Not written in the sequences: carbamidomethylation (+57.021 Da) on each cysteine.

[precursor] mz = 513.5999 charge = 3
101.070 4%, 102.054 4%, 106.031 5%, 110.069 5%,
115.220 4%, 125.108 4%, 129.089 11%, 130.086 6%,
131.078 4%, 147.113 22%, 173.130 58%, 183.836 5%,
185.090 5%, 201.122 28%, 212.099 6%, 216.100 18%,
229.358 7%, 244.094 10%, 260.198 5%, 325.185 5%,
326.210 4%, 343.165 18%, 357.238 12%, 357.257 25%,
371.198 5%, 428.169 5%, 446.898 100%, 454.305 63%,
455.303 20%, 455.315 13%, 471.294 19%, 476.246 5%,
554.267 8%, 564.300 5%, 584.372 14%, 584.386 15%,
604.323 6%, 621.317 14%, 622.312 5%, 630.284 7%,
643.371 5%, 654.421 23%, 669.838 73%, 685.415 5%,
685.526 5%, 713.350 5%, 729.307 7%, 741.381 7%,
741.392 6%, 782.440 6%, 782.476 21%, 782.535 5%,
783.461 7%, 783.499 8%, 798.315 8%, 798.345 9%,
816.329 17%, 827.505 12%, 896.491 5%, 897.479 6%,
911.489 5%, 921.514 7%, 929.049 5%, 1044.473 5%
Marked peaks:
102.054 imm. E
110.069 imm. H
130.086 y1-17
147.113 y1
173.130 a2
201.122 b2
371.198 y6(2+)
446.898 y12(3+)
564.300 y10(2+)
604.323 y5
621.317 y11(2+)
669.838 y12(2+)
713.350 y13(2+)
741.392 y6
911.489 y8
Candidate sequences:
#1 LSPNTDGIHIENTK	99%
Modifications: none | Calculated mass: 1537.7736 Da | Cleavages seen: 8 of 13 | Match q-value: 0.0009 | Neutral mass: 1537.778 Da | Order taken from the database: T5-D6, G7-I8, I10-T13

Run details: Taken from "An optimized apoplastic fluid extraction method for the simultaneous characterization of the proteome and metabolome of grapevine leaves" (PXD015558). Species: Vitis vinifera. The study optimises a vacuum-infiltration-centrifugation method to extract apoplastic fluid from grapevine leaves for simultaneous proteome and metabolome profiling. Two cultivars, Trincadeira and Regent, were sampled from clonal plants. Proteins were fractionated by 1D gel and digested in-gel. Conditions of this sample: material: leaf apoplastic fluid; extract: apoplastic proteins, methanol/ammonium acetate precipitated, in-gel trypsin digest. Protein cleavage by trypsin. Spectra were acquired on TripleTOF 6600.